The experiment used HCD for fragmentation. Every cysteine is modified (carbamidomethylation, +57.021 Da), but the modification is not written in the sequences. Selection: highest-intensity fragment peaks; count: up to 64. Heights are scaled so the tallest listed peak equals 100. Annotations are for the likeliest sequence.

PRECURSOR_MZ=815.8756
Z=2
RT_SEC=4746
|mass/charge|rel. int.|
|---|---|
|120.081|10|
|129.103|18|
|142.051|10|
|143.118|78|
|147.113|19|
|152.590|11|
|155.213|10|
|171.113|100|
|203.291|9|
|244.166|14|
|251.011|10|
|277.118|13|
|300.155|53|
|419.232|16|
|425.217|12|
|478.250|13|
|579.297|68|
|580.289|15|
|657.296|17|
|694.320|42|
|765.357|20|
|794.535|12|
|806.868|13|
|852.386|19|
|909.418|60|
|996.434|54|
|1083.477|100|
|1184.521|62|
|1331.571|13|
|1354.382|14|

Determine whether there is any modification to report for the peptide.
Yes, it bears deamidation on N11.

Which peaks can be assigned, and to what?
147.113 y1 +K, 478.250 y4 +ETT, 579.297 y5 +T, 694.320 y6 +N(deam), 765.357 y7 +A, 852.386 y8 +S, 909.418 y9 +G, 996.434 y10 +S, 1083.477 y11 +S, 1184.521 y12 +T, 1331.571 y13 +F, 171.113 b2 +GL, 300.155 b3 +E, 129.103 y1-H2O, 657.296 y13-H2O 2+, 143.118 a2, 806.868 precursor-H2O 2+, 277.118 int(EF), 120.081 Imm-F

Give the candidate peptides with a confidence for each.
GLEFTSSGSAN(deam)TETTK, probability 99%

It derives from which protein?
Non-selective voltage-gated ion channel VDAC1 (VDAC1, P21796), residues 38 to 53.

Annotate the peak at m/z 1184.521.
m/z 1184.521 represents y12, namely the last 12 residues (TSSGSANTETTK), charge 1+.

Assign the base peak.
m/z 1083.477 represents y11, namely the last 11 residues (SSGSANTETTK), charge 1+.